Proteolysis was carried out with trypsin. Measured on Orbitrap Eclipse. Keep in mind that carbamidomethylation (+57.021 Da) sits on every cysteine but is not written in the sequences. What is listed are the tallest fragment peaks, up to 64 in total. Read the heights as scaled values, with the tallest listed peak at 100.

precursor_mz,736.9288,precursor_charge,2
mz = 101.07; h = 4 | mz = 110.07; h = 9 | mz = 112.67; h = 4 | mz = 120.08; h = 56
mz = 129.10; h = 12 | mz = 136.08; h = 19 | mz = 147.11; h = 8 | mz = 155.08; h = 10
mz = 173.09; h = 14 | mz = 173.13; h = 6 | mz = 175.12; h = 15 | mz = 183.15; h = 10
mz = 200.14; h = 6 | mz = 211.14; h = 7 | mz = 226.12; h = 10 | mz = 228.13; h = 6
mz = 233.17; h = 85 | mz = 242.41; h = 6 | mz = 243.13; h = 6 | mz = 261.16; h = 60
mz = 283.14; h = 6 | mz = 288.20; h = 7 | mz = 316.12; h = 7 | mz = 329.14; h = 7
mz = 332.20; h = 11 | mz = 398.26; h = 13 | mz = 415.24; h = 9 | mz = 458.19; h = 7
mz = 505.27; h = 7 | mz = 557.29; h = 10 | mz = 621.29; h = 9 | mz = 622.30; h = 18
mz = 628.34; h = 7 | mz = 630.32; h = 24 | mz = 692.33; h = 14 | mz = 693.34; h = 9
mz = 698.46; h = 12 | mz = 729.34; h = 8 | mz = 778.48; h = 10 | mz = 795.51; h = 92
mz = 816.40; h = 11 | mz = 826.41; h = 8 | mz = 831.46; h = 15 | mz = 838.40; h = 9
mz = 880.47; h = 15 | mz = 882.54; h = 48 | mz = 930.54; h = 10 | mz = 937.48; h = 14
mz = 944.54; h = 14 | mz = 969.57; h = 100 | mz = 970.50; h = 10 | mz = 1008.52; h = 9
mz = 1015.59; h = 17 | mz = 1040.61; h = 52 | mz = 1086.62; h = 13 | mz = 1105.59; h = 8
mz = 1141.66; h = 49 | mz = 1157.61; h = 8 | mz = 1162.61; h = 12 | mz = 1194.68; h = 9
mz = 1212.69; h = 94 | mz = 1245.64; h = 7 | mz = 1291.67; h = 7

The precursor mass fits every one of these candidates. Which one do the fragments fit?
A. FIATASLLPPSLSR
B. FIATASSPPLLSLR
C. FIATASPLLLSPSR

Answer: B

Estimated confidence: 99%
Assignments: imm F at 120.08 | int. AT-H2O at 155.08 | int. AT at 173.09 | y1 at 175.12 | int. PL-CO at 183.15 | int. PL at 211.14 | a2 at 233.17 | b2 at 261.16 | y2 at 288.20 | b3 at 332.20 | y7++ at 398.26 | b4-H2O at 415.24 | y6 at 698.46 | y7-NH3 at 778.48 | y7 at 795.51 | y8 at 882.54 | y9 at 969.57 | y10 at 1040.61 | y11 at 1141.66 | y12-H2O at 1194.68 | y12 at 1212.69